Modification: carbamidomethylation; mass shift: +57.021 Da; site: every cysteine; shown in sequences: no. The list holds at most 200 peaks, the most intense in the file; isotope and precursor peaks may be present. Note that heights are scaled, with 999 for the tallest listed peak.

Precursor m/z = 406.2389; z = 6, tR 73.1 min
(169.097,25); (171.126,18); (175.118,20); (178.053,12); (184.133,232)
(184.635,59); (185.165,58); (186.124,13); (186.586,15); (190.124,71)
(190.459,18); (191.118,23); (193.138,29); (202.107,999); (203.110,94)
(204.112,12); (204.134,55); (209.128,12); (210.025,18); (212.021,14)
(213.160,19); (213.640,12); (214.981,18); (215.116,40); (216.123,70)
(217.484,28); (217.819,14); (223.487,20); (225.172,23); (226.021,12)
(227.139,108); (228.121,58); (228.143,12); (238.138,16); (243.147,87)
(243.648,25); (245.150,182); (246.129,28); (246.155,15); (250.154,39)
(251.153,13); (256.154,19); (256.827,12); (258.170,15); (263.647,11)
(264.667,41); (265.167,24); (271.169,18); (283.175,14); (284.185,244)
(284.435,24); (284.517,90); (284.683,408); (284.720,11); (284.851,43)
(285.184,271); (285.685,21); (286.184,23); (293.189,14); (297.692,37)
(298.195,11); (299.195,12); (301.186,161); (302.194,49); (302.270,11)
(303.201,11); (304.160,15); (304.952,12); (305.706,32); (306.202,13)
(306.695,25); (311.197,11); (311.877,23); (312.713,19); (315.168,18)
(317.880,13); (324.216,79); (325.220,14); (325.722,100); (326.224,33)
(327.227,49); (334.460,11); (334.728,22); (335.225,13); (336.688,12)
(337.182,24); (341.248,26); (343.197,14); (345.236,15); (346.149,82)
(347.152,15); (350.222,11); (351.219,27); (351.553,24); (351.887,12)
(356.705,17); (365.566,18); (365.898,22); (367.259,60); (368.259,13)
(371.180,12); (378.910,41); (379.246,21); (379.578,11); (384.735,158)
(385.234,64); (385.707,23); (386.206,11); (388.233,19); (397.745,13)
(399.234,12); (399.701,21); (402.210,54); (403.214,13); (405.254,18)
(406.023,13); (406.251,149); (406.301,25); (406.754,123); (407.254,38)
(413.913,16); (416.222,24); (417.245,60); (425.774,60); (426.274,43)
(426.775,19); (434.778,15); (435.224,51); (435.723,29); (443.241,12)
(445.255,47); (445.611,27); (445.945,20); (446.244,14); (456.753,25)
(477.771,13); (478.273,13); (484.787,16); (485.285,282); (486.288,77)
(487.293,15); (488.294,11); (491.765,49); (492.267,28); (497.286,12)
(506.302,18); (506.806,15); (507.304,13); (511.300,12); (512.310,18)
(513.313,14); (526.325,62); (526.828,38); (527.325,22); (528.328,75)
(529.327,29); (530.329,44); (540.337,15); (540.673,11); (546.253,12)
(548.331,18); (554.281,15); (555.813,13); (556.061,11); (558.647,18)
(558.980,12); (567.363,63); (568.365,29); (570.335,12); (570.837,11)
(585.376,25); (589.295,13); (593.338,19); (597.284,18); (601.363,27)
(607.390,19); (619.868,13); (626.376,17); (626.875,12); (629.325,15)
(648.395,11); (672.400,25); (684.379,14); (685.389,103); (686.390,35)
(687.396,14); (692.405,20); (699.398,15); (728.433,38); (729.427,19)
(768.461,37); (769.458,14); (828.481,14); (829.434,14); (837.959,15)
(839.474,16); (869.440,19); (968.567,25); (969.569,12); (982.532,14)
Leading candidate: VLPHRYPFALVDKVLHFVPGK, fairly high
Modifications: none | Formula: C119H182N30O25 | Matched intensity: 6% | Bond coverage: 9 of 20 | Protein's organism: Ectocarpus siliculosus | Stretches of unproven order: V1-L2, P3-R5, P7-L10, D12-V14, H16-V18, G20-K21
Fragment annotation: y2 at 204.13; y3 at 301.19; y6 at 684.38; y7^2 at 399.23; y10^2 at 570.34; y11^2 at 619.87; b2 at 213.16; b5^2 at 302.19; b6^3 at 256.15; y2-H2O at 186.12; y3-H2O at 283.18; b5-H2O^2 at 293.19; a2 at 185.17; y10^2 M+1 at 570.84
Another precursor seems to contribute: AFATGVAALLER (3+), giving y1 at 175.12; y2 at 304.16; y3 at 417.25; y4 at 530.33; y5 at 601.36; y6 at 672.40

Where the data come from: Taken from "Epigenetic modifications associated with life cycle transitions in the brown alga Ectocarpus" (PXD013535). Sample from Ectocarpus siliculosus. The peptides result from digestion with trypsin. Fragmentation was carried out by HCD, with Q Exactive HF-X as the instrument.